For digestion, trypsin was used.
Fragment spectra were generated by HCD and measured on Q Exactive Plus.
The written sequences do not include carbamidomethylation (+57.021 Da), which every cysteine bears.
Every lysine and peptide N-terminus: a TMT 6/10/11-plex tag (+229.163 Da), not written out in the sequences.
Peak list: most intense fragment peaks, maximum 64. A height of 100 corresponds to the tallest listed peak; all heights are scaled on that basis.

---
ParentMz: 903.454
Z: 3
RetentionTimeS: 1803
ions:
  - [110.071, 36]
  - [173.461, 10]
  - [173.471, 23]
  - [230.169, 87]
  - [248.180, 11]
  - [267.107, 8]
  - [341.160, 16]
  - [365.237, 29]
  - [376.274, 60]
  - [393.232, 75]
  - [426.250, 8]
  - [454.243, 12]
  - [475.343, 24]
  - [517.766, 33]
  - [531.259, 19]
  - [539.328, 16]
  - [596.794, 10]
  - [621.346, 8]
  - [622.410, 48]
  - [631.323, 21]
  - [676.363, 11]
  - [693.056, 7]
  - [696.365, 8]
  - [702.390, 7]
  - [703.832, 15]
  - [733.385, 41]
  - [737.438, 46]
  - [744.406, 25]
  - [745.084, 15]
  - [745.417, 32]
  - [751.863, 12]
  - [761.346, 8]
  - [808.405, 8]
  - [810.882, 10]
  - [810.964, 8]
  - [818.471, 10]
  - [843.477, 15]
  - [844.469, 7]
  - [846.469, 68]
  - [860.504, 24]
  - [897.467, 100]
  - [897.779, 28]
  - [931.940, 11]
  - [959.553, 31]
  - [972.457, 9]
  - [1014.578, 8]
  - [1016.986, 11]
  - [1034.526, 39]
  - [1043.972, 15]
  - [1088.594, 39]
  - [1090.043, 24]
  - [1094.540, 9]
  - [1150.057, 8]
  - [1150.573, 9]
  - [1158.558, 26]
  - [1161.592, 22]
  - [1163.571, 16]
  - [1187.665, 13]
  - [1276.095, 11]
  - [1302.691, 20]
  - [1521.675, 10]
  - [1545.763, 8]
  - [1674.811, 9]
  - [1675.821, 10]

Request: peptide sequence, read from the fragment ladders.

Neutral precursor mass: 2707.340 Da, from m/z 903.454 at charge 3+.

y ions, from the C-terminus, starting at water plus a proton (19.018):
y1 376.274: +357.256 = K(+229.16)
y2 475.343: +99.069 = V
y3 622.410: +147.067 = F
y4 737.438: +115.028 = D
y5 897.467: +160.029 = C(+57.02)
y6 1034.526: +137.059 = H
y7 1163.571: +129.045 = E
y? 1521.675: +358.104 = an unread stretch
Interval from the last y ion to the full peptide (MH+): 1186.67 = an unread stretch

b series (read from the N-terminus; start 1.007, a proton):
b1 393.232: +392.225 = Y with the terminal +229.16
b3 676.363: +283.131 = possibly P + W (order not shown)
b4 733.385: +57.022 = G
b5 846.469: +113.084 = L/I
b6 959.553: +113.084 = L/I
b7 1088.594: +129.041 = E
b8 1187.665: +99.071 = V
b9 1302.691: +115.026 = D
b11 1545.763: +243.072 = possibly D + Q, or E + N (order not shown)
b12 1674.811: +129.048 = E

These singly charged ions give only part of the sequence: Y<gap 283.131>GLLEVD<gap 243.072>EHCDFVK. I and L are not distinguished.

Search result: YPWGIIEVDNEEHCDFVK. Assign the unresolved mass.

283.131 Da is PW, whose residues add up to 283.132.
243.072 Da is NE, whose residues add up to 243.086.
Its calculated mass is 2707.336 Da, and the precursor gives 2707.340.

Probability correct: 99%
What each peak is: 110.071 is imm(H), 230.169 is intact tag, 267.107 is int EH, 341.160 is int PWG, 365.237 is a1, 376.274 is y1, 393.232 is b1, 454.243 is int PWGI, 475.343 is y2, 517.766 is y6^2+, 622.410 is y3, 676.363 is b3, 696.365 is int PWGIIE, 703.832 is y9^2+, 733.385 is b4, 737.438 is y4, 761.346 is y10^2+, 810.882 is y11^2+, 818.471 is a5, 846.469 is b5, 897.467 is y5, 897.779 is precursor-17^3+, 931.940 is y13^2+, 959.553 is b6, 1016.986 is y15^2+, 1034.526 is y6, 1043.972 is b15^2+, 1088.594 is b7, 1158.558 is y17^2+, 1163.571 is y7, 1187.665 is b8, 1302.691 is b9, 1521.675 is y10, 1545.763 is b11, 1674.811 is b12, 1675.821 is b12 iso1